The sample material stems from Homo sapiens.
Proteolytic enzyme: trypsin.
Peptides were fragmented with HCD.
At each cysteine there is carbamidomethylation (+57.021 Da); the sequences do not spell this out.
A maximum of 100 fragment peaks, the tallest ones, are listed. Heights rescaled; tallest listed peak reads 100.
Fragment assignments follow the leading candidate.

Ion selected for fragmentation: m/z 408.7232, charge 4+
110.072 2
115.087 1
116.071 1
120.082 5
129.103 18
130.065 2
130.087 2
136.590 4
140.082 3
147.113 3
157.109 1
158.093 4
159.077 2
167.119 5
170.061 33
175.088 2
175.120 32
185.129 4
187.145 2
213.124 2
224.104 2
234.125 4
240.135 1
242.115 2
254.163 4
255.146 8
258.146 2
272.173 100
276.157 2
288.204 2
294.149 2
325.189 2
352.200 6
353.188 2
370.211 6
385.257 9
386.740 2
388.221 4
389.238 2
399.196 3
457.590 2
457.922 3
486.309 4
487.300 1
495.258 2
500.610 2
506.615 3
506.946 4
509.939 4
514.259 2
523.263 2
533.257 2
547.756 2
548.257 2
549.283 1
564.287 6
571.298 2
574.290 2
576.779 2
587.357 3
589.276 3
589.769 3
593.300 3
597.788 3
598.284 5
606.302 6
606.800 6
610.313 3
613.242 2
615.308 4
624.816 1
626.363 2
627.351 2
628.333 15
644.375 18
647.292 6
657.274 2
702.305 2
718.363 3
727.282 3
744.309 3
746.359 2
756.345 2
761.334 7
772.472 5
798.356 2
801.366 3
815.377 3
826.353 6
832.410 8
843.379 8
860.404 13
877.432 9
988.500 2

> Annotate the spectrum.
* 175.120 = y1+ +R
* 272.173 = y2+ +P
* 136.590 = y2++
* 385.257 = y3+ +L
* 486.309 = y4+ +T
* 587.357 = y5+ +T
* 644.375 = y6+ +G
* 772.472 = y7+ +K
* 386.740 = y7++
* 457.590 = y12+++
* 506.615 = y13+++ +F
* 647.292 = b5+
* 761.334 = b6+ +N
* 860.404 = b7+ +V
* 988.500 = b8+ +K
* 523.263 = b9++ +G
* 157.109 = y1-H2O+
* 158.093 = y1-NH3+
* 254.163 = y2-H2O+
* 255.146 = y2-NH3+
* 626.363 = y6-H2O+
* 627.351 = y6-NH3+
* 744.309 = b6-NH3+
* 843.379 = b7-NH3+
* 514.259 = b9-H2O++
* 615.308 = b11-H2O++
* 234.125 = a2+
* 832.410 = a7+
* 159.077 = int GT
* 388.221 = int KGTT
* 120.082 = imm F
* 457.922 = y12+++ M+1
* 506.946 = y13+++ M+1

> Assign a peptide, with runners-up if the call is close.
  NFRDNNVKGTTLPR: almost certain

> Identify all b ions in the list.
b5, b6, b7, b8 and b9.

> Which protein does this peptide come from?
Stromal interaction molecule 2 (STIM2, Q9P246), residues 157 to 170.

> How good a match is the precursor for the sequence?
Theoretical m/z = 408.7208, thus error = +6.0 ppm.

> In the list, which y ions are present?
y1, y2, y3, y4, y5, y6, y7, y12 and y13.